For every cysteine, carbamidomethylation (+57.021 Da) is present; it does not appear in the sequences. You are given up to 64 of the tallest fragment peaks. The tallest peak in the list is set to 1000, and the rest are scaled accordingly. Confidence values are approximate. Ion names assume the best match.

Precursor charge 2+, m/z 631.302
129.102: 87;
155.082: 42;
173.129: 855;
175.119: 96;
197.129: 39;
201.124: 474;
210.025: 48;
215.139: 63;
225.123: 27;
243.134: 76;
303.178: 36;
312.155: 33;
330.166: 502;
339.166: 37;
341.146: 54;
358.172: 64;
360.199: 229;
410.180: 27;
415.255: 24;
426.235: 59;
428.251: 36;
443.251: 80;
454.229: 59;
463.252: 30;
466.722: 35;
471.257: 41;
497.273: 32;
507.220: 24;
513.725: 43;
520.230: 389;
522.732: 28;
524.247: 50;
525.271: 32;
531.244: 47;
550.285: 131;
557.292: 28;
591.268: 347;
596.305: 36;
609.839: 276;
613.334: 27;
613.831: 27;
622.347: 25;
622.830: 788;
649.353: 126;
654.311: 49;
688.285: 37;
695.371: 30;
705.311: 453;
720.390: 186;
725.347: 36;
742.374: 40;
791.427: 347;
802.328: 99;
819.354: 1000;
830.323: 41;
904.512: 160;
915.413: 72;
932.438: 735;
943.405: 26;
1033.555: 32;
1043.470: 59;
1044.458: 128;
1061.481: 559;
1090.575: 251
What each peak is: 175.119 y1, 303.178 y2, 360.199 y3, 520.230 y4, 591.268 y5, 705.311 y6, 819.354 y7, 410.180 y7 2+, 932.438 y8, 466.722 y8 2+, 1061.481 y9, 531.244 y9 2+, 201.124 b2, 330.166 b3, 443.251 b4, 557.292 b5, 742.374 b7, 688.285 y6-NH3, 802.328 y7-NH3, 915.413 y8-NH3, 1043.470 y9-H2O, 1044.458 y9-NH3, 522.732 y9-NH3 2+, 312.155 b3-H2O, 654.311 b6-NH3, 725.347 b7-NH3, 173.129 a2, 415.255 a4, 215.139 int. LE-CO, 225.123 int. LE-H2O, 243.134 int. LE
Suggested sequence: SLELNNACGQR
Match confidence: confident, 99%
Modified residues: only the fixed ones; Molecular formula: C49H84N18O19S; Calculated mass: 1260.5881 Da; Bond coverage: 9 of 10; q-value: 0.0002; Protein match: Glutamate synthase alpha subunit C-terminal domain-containing protein (cbdbA1054, A0A916NZI3); Taxon: Dehalococcoides mccartyi; Stretches of unproven order: S1-L2

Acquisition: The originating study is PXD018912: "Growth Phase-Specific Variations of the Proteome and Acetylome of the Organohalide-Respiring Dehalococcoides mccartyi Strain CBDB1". The biological source of the sample is Dehalococcoides mccartyi CBDB1. Urea lysis with freeze/thaw and sonication, DTT/IAA, trypsin digestion, C18 desalting; acetyl-lysine peptides enriched with PTMScan antibody beads; nanoLC C18 100 min gradient, Orbitrap Fusion or Q Exactive HF, HCD data-dependent acquisition. Sample conditions: strain: CBDB1; material: cells; medium: carbonate-buffered synthetic medium with acetate, hydrogen and 1,2,3-trichlorobenzene. Enzymatic digestion was performed using trypsin.